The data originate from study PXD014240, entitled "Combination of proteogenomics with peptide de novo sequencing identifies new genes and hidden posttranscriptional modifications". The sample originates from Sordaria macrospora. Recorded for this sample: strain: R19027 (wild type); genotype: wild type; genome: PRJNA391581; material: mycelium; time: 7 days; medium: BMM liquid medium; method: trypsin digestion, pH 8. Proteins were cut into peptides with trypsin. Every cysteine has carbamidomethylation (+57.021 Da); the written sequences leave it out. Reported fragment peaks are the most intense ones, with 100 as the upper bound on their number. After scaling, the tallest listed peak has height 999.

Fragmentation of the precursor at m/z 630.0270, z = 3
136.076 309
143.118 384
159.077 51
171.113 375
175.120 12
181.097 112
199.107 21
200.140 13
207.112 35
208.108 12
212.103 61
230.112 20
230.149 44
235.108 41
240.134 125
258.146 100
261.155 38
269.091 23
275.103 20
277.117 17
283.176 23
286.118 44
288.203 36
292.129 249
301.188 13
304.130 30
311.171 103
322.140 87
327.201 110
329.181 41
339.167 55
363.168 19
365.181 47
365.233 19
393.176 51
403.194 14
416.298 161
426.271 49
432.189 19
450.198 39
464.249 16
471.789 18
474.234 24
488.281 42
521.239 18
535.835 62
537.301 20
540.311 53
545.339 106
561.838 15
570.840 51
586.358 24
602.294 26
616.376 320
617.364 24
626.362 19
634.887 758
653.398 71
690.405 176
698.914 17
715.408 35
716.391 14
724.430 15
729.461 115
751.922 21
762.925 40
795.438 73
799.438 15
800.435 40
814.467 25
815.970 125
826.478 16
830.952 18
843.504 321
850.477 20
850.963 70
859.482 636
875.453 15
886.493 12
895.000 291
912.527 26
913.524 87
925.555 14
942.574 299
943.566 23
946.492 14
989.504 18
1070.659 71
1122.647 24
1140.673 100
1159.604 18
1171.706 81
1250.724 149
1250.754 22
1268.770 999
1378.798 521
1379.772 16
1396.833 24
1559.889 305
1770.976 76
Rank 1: VASAYQPTKVNIAELRK
Chance of being right: 0.99
Modified residues: none
Chemical formula: C84H142N24O25
Error: +0.7 ppm
Explained intensity: 87%
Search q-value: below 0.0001
Protein: Uncharacterized protein (SMACR_08461, A0A8S8ZEN4)
Location: 226-242
Species: Sordaria macrospora
Observed mass: 1887.059 Da
Residues the ladder does not order: L15-K17
Peaks accounted for:
* 416.30 = y3 +LRK
* 545.34 = y4 +E
* 616.38 = y5 +A
* 729.46 = y6 +I
* 365.23 = y6²⁺
* 843.50 = y7 +N
* 942.57 = y8 +V
* 471.79 = y8²⁺
* 1070.66 = y9 +K
* 535.84 = y9²⁺
* 1171.71 = y10 +T
* 586.36 = y10²⁺
* 1268.77 = y11 +P
* 634.89 = y11²⁺
* 1396.83 = y12 +Q
* 698.91 = y12²⁺
* 1559.89 = y13 +Y
* 815.97 = y14²⁺ +A
* 859.48 = y15²⁺ +S
* 895.00 = y16²⁺ +A
* 171.11 = b2 +VA
* 258.15 = b3 +S
* 329.18 = b4 +A
* 946.49 = b9
* 1159.60 = b11 +VN
* 200.14 = y3-NH3²⁺
* 826.48 = y7-NH3
* 925.56 = y8-NH3
* 1250.75 = y11-H2O
* 626.36 = y11-NH3²⁺
* 1378.80 = y12-H2O
* 690.41 = y12-NH3²⁺
* 850.48 = y15-H2O²⁺
* 850.96 = y15-NH3²⁺
* 1770.98 = y16-H2O
* 886.49 = y16-NH3²⁺
* 240.13 = b3-H2O
* 311.17 = b4-H2O
* 474.23 = b5-H2O
* 602.29 = b6-H2O
* 143.12 = a2
* 230.15 = a3
* 301.19 = a4
* 159.08 = internal-AS
* 181.10 = internal-PT-H2O
* 199.11 = internal-PT
* 207.11 = internal-AY-CO
* 212.10 = internal-ASA-H2O
* 230.11 = internal-ASA
* 235.11 = internal-AY
* 292.13 = internal-YQ
* 304.13 = internal-SAY-H2O
* 322.14 = internal-SAY
* 327.20 = internal-PTK
* 363.17 = internal-AYQ
* 393.18 = internal-ASAY
* 426.27 = internal-PTKV
* 450.20 = internal-SAYQ
* 540.31 = internal-PTKVN
* 653.40 = internal-PTKVNI
* 136.08 = Imm-Y